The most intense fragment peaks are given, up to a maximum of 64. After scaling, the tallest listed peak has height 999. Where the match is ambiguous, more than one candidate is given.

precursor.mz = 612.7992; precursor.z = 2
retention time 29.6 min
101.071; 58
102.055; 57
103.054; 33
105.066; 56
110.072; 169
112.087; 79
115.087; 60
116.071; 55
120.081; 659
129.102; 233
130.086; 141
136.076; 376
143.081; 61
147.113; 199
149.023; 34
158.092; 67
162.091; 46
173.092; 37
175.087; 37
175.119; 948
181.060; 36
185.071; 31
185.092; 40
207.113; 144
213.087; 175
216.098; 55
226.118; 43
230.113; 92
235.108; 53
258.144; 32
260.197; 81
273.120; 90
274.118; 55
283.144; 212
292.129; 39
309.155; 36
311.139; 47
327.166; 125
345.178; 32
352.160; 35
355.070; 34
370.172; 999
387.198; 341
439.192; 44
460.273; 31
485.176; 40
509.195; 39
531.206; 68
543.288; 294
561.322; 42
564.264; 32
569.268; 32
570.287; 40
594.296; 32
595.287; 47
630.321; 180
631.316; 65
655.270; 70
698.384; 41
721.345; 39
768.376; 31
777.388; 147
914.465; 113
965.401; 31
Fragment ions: 147.11 y1, 260.20 y2, 460.27 y4, 561.32 y5, 698.38 y6, 914.47 y8, 311.14 b2, 965.40 b8, 129.10 y1-H2O, 130.09 y1-NH3, 283.14 a2, 173.09 internal TA, 439.19 internal EHTA, 102.06 imm E, 110.07 imm H, 120.08 imm F, 136.08 imm Y
Putative peptide: FYSEHTAEIK [99%]
Formula: C56H81N13O18 | Theoretical neutral mass: 1223.5823 Da | Precursor mass error: +1.3 ppm | Matched intensity: 33% | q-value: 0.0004 | Protein: Pre-mRNA-splicing factor Syf2 (Syf2, Q9V5Q4) | Protein positions: 208-217 | Observed mass: 1223.584 Da | Residues whose order the peaks leave open: F1-Y2, S3-E4, A7-E8

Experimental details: The biological material was derived from Drosophila melanogaster. Digestion: trypsin. Note that the data were acquired on Q Exactive with HCD fragmentation.